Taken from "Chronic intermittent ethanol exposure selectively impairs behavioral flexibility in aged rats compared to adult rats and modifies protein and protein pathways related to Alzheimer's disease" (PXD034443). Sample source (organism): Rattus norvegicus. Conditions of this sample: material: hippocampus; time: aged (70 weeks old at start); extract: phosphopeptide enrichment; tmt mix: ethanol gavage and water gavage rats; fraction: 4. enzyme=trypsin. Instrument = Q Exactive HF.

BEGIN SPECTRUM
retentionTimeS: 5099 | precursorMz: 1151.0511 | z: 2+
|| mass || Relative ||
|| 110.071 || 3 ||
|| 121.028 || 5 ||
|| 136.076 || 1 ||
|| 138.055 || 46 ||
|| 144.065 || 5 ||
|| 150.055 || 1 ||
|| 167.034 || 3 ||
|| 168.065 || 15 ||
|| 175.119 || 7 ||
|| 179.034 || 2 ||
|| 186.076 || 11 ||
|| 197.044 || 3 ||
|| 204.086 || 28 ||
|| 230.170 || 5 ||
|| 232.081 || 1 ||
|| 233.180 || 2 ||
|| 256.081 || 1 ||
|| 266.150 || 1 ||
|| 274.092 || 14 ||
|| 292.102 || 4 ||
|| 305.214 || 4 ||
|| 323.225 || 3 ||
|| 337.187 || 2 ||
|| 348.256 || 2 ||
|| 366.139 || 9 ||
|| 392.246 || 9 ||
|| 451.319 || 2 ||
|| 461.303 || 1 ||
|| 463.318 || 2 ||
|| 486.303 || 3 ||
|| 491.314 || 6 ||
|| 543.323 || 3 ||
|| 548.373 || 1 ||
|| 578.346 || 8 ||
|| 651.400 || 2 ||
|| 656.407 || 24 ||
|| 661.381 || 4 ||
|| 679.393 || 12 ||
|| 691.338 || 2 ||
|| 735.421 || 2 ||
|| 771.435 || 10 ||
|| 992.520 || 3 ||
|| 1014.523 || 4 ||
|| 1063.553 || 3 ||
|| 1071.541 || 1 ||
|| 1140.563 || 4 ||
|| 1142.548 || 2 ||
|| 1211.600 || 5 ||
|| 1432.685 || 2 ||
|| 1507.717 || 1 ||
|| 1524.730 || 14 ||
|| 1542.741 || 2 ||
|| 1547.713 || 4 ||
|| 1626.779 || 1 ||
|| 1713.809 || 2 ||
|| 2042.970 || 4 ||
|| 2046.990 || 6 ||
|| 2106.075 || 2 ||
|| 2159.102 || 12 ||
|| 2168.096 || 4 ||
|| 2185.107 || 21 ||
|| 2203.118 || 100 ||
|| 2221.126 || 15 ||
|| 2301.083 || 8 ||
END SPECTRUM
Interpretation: [TMTpro]-SVSTPSEAGS[Phospho]QDDLGPLTR
Chance of being right: 99%
Not ruled out: none found
Mods: a TMTpro tag on the N-terminus and phosphorylation on S10; Chemical formula: C86[13C]7H155N24[15N]2O39P; Theoretical neutral mass: 2300.0858 Da; Mass error: +0.8 ppm; Explained intensity: 28%; Neutral mass: 2300.088 Da; Residues whose order the peaks leave open: P5-E7, G9-S10, Q11-D12, P16-T18
Marked peaks:
175.119: y1 +R
486.303: y4 +PLT
543.323: y5 +G
656.407: y6 +L
771.435: y7 +D
1014.523: y9 +QD
392.246: b1 +[TMTpro]-S
491.314: b2 +V
578.346: b3 +S
679.393: b4 +T
992.520: b7 +PSE
1063.553: b8 +A
1140.563: y11-H3PO4
1211.600: y12-H3PO4
1524.730: y15-H3PO4
661.381: b4-H2O
1432.685: b12-H3PO4
1547.713: b13-H3PO4
463.318: a2
651.400: a4
2301.083: prec
305.214: cleaved tag